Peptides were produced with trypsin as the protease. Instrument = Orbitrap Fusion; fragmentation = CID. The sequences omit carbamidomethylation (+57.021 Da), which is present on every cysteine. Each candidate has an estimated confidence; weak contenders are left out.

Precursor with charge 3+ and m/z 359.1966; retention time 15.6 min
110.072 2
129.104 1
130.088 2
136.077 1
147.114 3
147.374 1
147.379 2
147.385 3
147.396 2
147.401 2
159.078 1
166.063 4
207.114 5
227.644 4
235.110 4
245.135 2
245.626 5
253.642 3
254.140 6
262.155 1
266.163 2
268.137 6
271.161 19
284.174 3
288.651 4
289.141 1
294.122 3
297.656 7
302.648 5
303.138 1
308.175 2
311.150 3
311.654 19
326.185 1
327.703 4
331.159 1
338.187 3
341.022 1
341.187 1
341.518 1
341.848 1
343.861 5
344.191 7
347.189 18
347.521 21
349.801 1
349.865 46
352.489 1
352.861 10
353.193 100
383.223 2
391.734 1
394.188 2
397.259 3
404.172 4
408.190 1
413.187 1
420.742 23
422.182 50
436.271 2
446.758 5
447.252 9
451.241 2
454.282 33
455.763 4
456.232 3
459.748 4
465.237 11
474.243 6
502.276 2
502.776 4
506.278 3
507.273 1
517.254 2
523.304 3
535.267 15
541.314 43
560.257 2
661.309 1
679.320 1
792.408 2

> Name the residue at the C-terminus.
Lysine, written K.

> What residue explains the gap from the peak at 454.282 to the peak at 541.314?
The observed gap, 87.032, agrees with the residue mass of serine (S), 87.032.

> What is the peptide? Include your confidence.
[+27.9949]-HQQLSGLHK
Estimated probability: 90%

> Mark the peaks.
H immonium (110.072), y1-H2O (129.104), y1-NH3 (130.088), y1 (147.114), b1 (166.063), y4(2+) (227.644), y5-H2O(2+) (262.155), y2-H2O (266.163), b4(2+) (268.137), y5(2+) (271.161), y2 (284.174), b2 (294.122), b5-H2O(2+) (302.648), b5-NH3(2+) (303.138), internal GLH (308.175), b5(2+) (311.654), y6(2+) (327.703), b6-H2O(2+) (331.159), precursor-H2O(3+) (353.193), y7-NH3(2+) (383.223), y7(2+) (391.734), a3 (394.188), y3 (397.259), b3-H2O (404.172), b3 (422.182), y4-H2O (436.271), y8-H2O(2+) (446.758), y8-NH3(2+) (447.252), y4 (454.282), y8(2+) (455.763), b8-H2O(2+) (456.232), b8(2+) (465.237), a4 (507.273), b4-H2O (517.254), y5-H2O (523.304), b4 (535.267), y5 (541.314), b6-H2O (661.309), b6 (679.320), b7 (792.408)